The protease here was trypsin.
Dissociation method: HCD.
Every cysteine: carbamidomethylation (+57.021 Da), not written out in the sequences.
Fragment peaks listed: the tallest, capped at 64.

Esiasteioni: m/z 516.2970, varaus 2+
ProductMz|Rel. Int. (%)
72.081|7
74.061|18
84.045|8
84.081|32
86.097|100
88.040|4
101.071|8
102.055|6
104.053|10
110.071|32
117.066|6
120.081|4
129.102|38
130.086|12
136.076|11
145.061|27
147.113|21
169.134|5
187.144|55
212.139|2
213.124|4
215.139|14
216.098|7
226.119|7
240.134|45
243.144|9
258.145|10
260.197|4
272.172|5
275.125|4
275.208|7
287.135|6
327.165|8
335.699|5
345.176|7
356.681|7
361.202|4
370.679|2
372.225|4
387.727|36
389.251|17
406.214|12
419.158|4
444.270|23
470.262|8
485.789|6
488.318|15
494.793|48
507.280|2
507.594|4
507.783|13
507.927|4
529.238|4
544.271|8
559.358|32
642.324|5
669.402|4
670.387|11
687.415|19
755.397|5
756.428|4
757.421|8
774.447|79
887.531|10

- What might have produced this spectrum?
  [+43.0058]-TISQAVNKK (confidence 99%)

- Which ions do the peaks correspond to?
  - L/I immonium, 86.097
- y_7, 774.447
- b_2-18, 240.134
- y_1-18, 129.102
- y_7(2+), 387.727
- y_5, 559.358
- K-17 immonium, 84.081
- b_1, 145.061
- y_8(2+), 444.270
- y_1, 147.113
- y_6, 687.415
- T immonium, 74.061
- y_3, 389.251
- y_4, 488.318
- prec-17(2+), 507.783
- y_1-17, 130.086
- y_6-17, 670.387
- b_2, 258.145
- y_8, 887.531
- internal NK, 243.144
- b_5, 544.271
- y_7-17, 757.421
- Q-17 immonium, 84.045
- Q immonium, 101.071
- b_3-18, 327.165
- V immonium, 72.081
- internal SQ, 216.098
- b_3, 345.176
- y_2, 275.208
- internal SQA, 287.135
- a_1, 117.066
- y_6-17(2+), 335.699
- y_3-17, 372.225

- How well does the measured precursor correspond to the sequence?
  m/z (calc) = 516.2958; error = +2.3 ppm.